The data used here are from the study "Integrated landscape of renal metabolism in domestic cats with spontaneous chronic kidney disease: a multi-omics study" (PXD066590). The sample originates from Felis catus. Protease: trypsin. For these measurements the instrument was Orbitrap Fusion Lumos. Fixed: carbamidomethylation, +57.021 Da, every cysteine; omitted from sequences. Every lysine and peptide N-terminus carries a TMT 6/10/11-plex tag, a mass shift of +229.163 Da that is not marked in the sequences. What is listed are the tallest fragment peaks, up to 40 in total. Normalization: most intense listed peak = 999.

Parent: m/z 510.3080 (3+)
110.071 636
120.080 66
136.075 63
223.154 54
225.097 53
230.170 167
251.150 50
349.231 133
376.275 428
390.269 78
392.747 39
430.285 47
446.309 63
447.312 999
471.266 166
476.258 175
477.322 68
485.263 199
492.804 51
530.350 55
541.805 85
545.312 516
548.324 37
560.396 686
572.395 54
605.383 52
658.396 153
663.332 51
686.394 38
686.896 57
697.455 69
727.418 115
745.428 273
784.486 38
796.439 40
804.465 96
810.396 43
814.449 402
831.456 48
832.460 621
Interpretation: TVDLSSHLAK (high, 99%)
Elemental formula: C62[13C]8H119N15[15N]2O20
Theoretical neutral mass: 1527.9026 Da
Share of listed intensity explained: 86%
Bonds covered: 8 of 9
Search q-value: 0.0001
From protein: Dolichyl-diphosphooligosaccharide--protein glycosyltransferase subunit 1 (RPN1, A0ABI7X044)
Residues: 39-48
Protein's organism: Felis catus
Precursor neutral mass: 1527.902 Da
Fragment assignments:
- imm(H), 110.071
- int(HL-CO), 223.154
- int(SH), 225.097
- intact tag, 230.170
- int(HL), 251.150
- y4++, 349.231
- y1, 376.275
- y5++, 392.747
- b2, 430.285
- y2, 447.312
- b7-H2O++, 476.258
- b7++, 485.263
- y7++, 492.804
- b8++, 541.805
- b3, 545.312
- y3, 560.396
- b4, 658.396
- y4, 697.455
- b5-H2O, 727.418
- b5, 745.428
- y5, 784.486
- a6, 804.465
- b6-H2O, 814.449
- b6, 832.460